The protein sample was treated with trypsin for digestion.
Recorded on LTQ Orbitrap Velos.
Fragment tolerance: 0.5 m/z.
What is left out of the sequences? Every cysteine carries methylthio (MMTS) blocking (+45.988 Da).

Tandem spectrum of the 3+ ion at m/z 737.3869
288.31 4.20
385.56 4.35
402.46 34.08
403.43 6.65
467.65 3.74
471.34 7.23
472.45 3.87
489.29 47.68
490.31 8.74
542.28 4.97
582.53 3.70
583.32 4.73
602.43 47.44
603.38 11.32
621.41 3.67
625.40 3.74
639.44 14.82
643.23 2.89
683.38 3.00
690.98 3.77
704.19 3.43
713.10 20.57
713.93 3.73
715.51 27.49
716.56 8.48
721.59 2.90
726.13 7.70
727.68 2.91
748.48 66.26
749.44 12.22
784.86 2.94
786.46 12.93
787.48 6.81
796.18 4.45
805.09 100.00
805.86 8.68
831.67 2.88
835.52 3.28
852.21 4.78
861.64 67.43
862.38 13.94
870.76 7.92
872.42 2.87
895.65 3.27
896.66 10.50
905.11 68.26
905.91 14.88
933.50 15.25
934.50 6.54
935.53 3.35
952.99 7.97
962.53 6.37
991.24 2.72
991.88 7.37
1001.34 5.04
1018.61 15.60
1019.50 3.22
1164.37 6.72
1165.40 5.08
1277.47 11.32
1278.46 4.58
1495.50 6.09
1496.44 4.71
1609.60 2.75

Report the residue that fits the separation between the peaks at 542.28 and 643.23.
Observed 100.95, residue mass 101.05, matched to threonine (T).

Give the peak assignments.
288.31: y2 | 402.46: y3 | 403.43: y3 13C | 489.29: y4 | 490.31: y4 13C | 542.28: b6 | 602.43: y5 | 603.38: y5 13C | 625.40: b7-H2O | 639.44: b12++ | 643.23: b7 | 713.10: b13++ | 715.51: y6 | 716.56: y6 13C | 748.48: b14++ | 786.46: y7 | 787.48: y7 13C | 805.09: b15++ | 861.64: b16++ | 870.76: y15++ | 872.42: b9 | 905.11: b17++ | 933.50: y8 | 952.99: b18-H2O++ | 991.88: y18++ | 1001.34: b10 | 1018.61: b19++ | 1164.37: b11 | 1165.40: b11 13C | 1277.47: b12 | 1278.46: b12 13C

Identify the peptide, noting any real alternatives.
DLGGQATTQEYIFAIISNLR (prob. 99%)